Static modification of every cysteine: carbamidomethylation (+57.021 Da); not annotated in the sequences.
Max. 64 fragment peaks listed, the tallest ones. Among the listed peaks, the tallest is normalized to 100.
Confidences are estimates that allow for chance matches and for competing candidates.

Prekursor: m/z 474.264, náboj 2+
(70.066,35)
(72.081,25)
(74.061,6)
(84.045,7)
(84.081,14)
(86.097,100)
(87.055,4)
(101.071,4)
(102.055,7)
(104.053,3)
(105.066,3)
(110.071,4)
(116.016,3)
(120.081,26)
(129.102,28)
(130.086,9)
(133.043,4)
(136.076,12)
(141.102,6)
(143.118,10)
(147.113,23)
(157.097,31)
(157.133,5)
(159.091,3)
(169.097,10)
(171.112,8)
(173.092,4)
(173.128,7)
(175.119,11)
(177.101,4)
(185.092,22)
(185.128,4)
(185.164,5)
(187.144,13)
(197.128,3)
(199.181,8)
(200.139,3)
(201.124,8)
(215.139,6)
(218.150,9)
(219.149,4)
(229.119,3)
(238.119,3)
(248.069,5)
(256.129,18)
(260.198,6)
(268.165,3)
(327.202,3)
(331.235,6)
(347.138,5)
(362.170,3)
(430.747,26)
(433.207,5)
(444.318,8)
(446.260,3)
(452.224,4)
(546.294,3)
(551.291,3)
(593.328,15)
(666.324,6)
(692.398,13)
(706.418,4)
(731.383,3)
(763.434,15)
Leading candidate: SPAVFDIAK, probability 0.99
Calculated mass: 946.5124 Da
Marked peaks: 86.097: imm(L/I), 70.066: imm(P), 157.097: a2, 129.102: y1-H2O, 120.081: imm(F), 430.747: y8²⁺, 72.081: imm(V), 147.113: y1, 185.092: b2, 256.129: b3, 763.434: y7, 593.328: y5, 84.081: imm(K-NH3), 692.398: y6, 143.118: internal AV-CO, 169.097: internal PA, 130.086: y1-NH3, 218.150: y2, 171.112: internal AV, 201.124: y2-NH3, 331.235: y3, 141.102: internal PA-CO, 433.207: internal AVFD, 157.133: internal IA-CO, 185.128: internal IA, 229.119: internal DI, 446.260: y4, 362.170: internal VFD, 238.119: b3-H2O, 200.139: y2-H2O, 268.165: internal PAV

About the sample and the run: Peptides were generated by digestion with trypsin.